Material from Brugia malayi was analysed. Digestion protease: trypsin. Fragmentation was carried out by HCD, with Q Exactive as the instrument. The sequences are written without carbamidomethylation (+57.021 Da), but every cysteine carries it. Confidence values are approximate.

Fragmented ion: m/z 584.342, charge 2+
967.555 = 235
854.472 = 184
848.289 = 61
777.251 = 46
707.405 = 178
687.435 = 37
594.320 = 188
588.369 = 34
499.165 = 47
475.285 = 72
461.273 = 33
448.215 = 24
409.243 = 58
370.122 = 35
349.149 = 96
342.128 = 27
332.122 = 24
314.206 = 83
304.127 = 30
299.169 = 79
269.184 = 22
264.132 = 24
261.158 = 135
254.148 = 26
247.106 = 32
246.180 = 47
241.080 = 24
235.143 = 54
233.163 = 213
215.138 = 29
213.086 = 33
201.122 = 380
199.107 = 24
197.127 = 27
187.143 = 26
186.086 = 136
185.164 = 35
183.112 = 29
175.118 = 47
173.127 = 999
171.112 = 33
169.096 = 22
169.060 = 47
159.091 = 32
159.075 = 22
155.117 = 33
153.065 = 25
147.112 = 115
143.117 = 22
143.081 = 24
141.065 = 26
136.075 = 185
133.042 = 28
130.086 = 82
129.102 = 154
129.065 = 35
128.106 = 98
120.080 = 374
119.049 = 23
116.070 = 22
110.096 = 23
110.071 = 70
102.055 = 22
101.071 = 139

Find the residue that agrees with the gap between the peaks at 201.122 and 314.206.
Peak-to-peak difference 113.084; matches leucine or isoleucine (L/I), residue mass 113.084.

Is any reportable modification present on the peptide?
Nope.

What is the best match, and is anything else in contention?
TVLFIGQYVK (95%)

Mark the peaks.
y1 at 147.112 | y2 at 246.180 | y3 at 409.243 | y5 at 594.320 | y6 at 707.405 | y7 at 854.472 | y8 at 967.555 | b2 at 201.122 | b3 at 314.206 | b4 at 461.273 | y1-H2O at 129.102 | y1-NH3 at 130.086 | b2-H2O at 183.112 | a2 at 173.127 | internal-IG-CO at 143.117 | internal-IG at 171.112 | internal-GQ at 186.086 | internal-LF-CO at 233.163 | internal-LF at 261.158 | internal-IGQ at 299.169 | internal-GQY at 349.149 | internal-GQYV at 448.215 | immonium Q at 101.071 | immonium F at 120.080 | immonium Y at 136.075

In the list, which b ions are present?
b2, b3 and b4.

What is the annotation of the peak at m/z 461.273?
At m/z 461.273: b4, corresponding to the first 4 residues (TVLF), charge 1+.